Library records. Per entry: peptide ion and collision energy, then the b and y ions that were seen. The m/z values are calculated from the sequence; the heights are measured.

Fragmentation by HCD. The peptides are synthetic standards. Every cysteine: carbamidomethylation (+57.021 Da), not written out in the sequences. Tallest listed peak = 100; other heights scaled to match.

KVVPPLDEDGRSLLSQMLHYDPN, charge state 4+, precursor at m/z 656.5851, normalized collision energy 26
133.061 -> 16 [y1+]
228.171 -> 3 [b2+]
230.114 -> 28 [y2+]
327.239 -> 14 [b3+]
424.292 -> 9 [b4+]
469.593 -> 2 [b13+++]
634.429 -> 2 [b6+]
647.344 -> 9 [b12++]
703.886 -> 13 [b13++]
706.045 -> 4 [b19+++]
749.456 -> 2 [b7+]
758.347 -> 2 [y6+]
760.428 -> 13 [b14++]
766.367 -> 5 [y20+++]
798.742 -> 100 [b21+++]
803.944 -> 7 [b15++]
831.093 -> 8 [b22+++]
867.973 -> 9 [b16++]
873.417 -> 2 [y15++]
889.387 -> 3 [y7+]
933.493 -> 4 [b17++]
990.035 -> 2 [b18++]
995.452 -> 4 [y17++]

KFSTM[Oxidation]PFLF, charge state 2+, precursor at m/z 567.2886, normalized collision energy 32
166.086 -> 59 [y1+]
276.171 -> 3 [b2+]
279.170 -> 20 [y2+]
306.147 -> 19 [b5++]
354.673 -> 5 [b6++]
363.203 -> 2 [b3+]
428.207 -> 2 [b7++]
464.250 -> 4 [b4+]
523.292 -> 7 [y4+]
611.286 -> 100 [b5+]
708.339 -> 8 [b6+]
855.407 -> 42 [b7+]
968.491 -> 19 [b8+]

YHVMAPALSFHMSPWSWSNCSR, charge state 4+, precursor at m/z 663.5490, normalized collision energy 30
175.119 -> 6 [y1+]
262.151 -> 4 [y2+]
301.130 -> 54 [b2+]
312.132 -> 1 [y5++]
350.168 -> 2 [b6++]
400.198 -> 36 [b3+]
405.172 -> 8 [y6++]
422.182 -> 10 [y3+]
531.238 -> 6 [b4+]
536.225 -> 35 [y4+]
590.249 -> 2 [y14+++]
590.254 -> 2 [y9++]
602.276 -> 26 [b5+]
623.257 -> 100 [y5+]
627.808 -> 6 [b11++]
693.328 -> 6 [b12++]
736.844 -> 28 [b13++]
770.365 -> 7 [b7+]
785.371 -> 6 [b14++]
809.336 -> 36 [y6+]
883.449 -> 2 [b8+]
896.368 -> 32 [y7+]
921.926 -> 7 [b16++]

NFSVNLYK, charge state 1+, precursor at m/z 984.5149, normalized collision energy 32
262.119 -> 49 [b2+]
310.176 -> 22 [y2+]
349.151 -> 15 [b3+]
423.260 -> 34 [y3+]
448.219 -> 17 [b4+]
537.303 -> 86 [y4+]
562.262 -> 40 [b5+]
636.372 -> 32 [y5+]
675.346 -> 100 [b6+]
723.404 -> 51 [y6+]
838.409 -> 30 [b7+]
870.472 -> 13 [y7+]

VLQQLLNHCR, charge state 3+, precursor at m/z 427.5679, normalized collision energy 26
175.119 -> 4 [y1+]
213.160 -> 30 [b2+]
236.608 -> 3 [y3++]
293.629 -> 7 [y4++]
335.150 -> 13 [y2+]
341.218 -> 4 [b3+]
350.171 -> 13 [y5++]
406.713 -> 16 [y6++]
469.277 -> 2 [b4+]
470.743 -> 27 [y7++]
472.209 -> 16 [y3+]
534.772 -> 85 [y8++]
586.251 -> 36 [y4+]
591.314 -> 100 [y9++]
699.336 -> 25 [y5+]
812.420 -> 21 [y6+]
940.478 -> 11 [y7+]

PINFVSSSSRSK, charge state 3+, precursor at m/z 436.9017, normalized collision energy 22
147.113 -> 1 [y1+]
211.144 -> 16 [b2+]
234.145 -> 1 [y2+]
239.143 -> 1 [y4++]
282.659 -> 3 [y5++]
325.187 -> 9 [b3+]
326.175 -> 11 [y6++]
369.691 -> 19 [y7++]
390.246 -> 1 [y3+]
419.225 -> 8 [y8++]
472.255 -> 37 [b4+]
477.278 -> 7 [y4+]
492.759 -> 10 [y9++]
538.280 -> 1 [b10++]
549.781 -> 100 [y10++]
564.310 -> 14 [y5+]
571.324 -> 7 [b5+]
581.796 -> 1 [b11++]
606.323 -> 40 [y11++]
651.342 -> 16 [y6+]
658.356 -> 3 [b6+]
738.374 -> 36 [y7+]
745.388 -> 1 [b7+]
837.442 -> 4 [y8+]
984.511 -> 1 [y9+]

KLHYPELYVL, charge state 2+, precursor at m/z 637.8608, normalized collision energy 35
132.102 -> 42 [y1+]
231.170 -> 68 [y2+]
242.186 -> 6 [b2+]
320.184 -> 4 [b5++]
379.245 -> 22 [b3+]
384.706 -> 28 [b6++]
441.248 -> 92 [b7++]
522.779 -> 56 [b8++]
542.309 -> 67 [b4+]
572.313 -> 6 [b9++]
733.413 -> 2 [y6+]
768.404 -> 33 [b6+]
881.488 -> 100 [b7+]
896.476 -> 2 [y7+]
1044.551 -> 78 [b8+]
1143.620 -> 10 [b9+]

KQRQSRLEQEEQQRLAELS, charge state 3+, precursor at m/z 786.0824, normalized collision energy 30
106.050 -> 26 [y1+]
219.134 -> 35 [y2+]
392.730 -> 44 [b6++]
413.262 -> 17 [b3+]
513.794 -> 100 [b8++]
577.823 -> 17 [b9++]
628.353 -> 26 [b5+]
642.344 -> 67 [b10++]
706.866 -> 94 [b11++]
770.895 -> 43 [b12++]
944.516 -> 32 [y8+]
972.493 -> 34 [y16++]
1073.559 -> 40 [y9+]
1202.601 -> 19 [y10+]

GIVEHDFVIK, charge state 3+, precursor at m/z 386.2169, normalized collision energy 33
147.113 -> 100 [y1+]
171.113 -> 27 [b2+]
260.197 -> 42 [y2+]
270.181 -> 1 [b3+]
359.265 -> 9 [y3+]
379.713 -> 72 [y6++]
444.235 -> 13 [y7++]
493.769 -> 14 [y8++]
506.334 -> 19 [y4+]
621.361 -> 31 [y5+]
758.420 -> 33 [y6+]
887.462 -> 9 [y7+]

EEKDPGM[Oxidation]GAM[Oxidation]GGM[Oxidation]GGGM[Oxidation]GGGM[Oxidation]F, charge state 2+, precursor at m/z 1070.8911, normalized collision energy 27
313.122 -> 10 [y2+]
502.214 -> 100 [b4+]
631.221 -> 12 [y6+]
688.243 -> 16 [y7+]
745.264 -> 10 [y8+]
802.286 -> 38 [y9+]
803.324 -> 14 [b7+]
931.383 -> 13 [b9+]
941.848 -> 12 [y20++]
988.352 -> 14 [b21++]
1006.343 -> 17 [y11+]
1006.370 -> 17 [y21++]
1063.364 -> 40 [y12+]
1338.458 -> 12 [y15+]
1639.568 -> 12 [y18+]